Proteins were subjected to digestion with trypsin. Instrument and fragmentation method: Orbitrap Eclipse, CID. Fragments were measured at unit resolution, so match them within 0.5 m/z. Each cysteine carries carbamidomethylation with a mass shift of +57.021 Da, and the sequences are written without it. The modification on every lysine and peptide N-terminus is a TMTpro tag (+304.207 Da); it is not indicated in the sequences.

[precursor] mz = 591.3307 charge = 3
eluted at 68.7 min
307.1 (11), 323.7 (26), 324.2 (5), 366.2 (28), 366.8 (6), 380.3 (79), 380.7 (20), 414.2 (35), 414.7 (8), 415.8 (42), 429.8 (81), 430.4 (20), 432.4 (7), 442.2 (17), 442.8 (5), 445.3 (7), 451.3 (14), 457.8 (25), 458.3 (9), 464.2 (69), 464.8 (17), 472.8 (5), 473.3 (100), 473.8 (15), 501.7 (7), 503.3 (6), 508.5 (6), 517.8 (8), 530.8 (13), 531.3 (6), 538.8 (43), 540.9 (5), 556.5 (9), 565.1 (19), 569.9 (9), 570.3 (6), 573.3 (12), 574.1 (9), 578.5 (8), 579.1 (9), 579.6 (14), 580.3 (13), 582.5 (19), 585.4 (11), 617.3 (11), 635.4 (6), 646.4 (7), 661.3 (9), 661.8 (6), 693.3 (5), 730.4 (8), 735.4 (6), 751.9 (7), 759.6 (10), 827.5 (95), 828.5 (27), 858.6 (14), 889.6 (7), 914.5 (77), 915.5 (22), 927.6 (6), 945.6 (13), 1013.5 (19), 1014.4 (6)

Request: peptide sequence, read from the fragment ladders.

Converting the precursor at m/z 591.3307 (3+) to neutral mass gives 1770.970 Da.

y ladder (C-terminus first), start = water + proton (19.018):
y(n) 432.4: +413.4 = a gap, not read here
y(n) 503.3: +70.9 = A
y(n) 617.3: +114.0 = N
y(n) 730.4: +113.1 = L/I
y(n) 827.5: +97.1 = P
y(n) 914.5: +87.0 = S
y(n) 1013.5: +99.0 = V
MH+ - last y ion: 758.5 = a gap, not read here

The b ions, taken from the N-terminus, build up from a proton (1.007):
b1 442.2: +441.2 = H with the terminal +304.21
b3 646.4: +204.2 = a mass that would fit F + G, or G + M(+15.99)
b4 759.6: +113.2 = L/I
b5 858.6: +99.0 = V
b6 945.6: +87.0 = S

Result: H[204.2]LVSPLNA[413.4], incomplete where a mass is shown. Each L may be isoleucine.

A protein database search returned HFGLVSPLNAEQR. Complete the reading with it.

The gap of 204.2 is FG, calculated 204.090.
The gap of 413.4 is EQR, calculated 413.202.
Calculated mass 1770.970 Da; observed 1770.970 Da.

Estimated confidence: 0.99
Peak assignments:
| m/z | ion |
|---|---|
| 323.7 | b3++ |
| 366.2 | y6++ |
| 380.3 | b4++ |
| 414.2 | y7++ or a1 |
| 429.8 | b5++ |
| 432.4 | y3 |
| 442.2 | b1 |
| 457.8 | y8++ |
| 464.2 | b6-H2O++ |
| 473.3 | b6++ |
| 503.3 | y4 |
| 578.5 | b8++ |
| 585.4 | prec-H2O+++ |
| 617.3 | y5 |
| 635.4 | b9++ |
| 646.4 | b3 |
| 730.4 | y6 |
| 735.4 | b11++ |
| 759.6 | b4 |
| 827.5 | y7 |
| 828.5 | y7 iso1 |
| 858.6 | b5 |
| 914.5 | y8 |
| 915.5 | y8 iso1 |
| 927.6 | b6-H2O |
| 945.6 | b6 |
| 1013.5 | y9 |
| 1014.4 | y9 iso1 |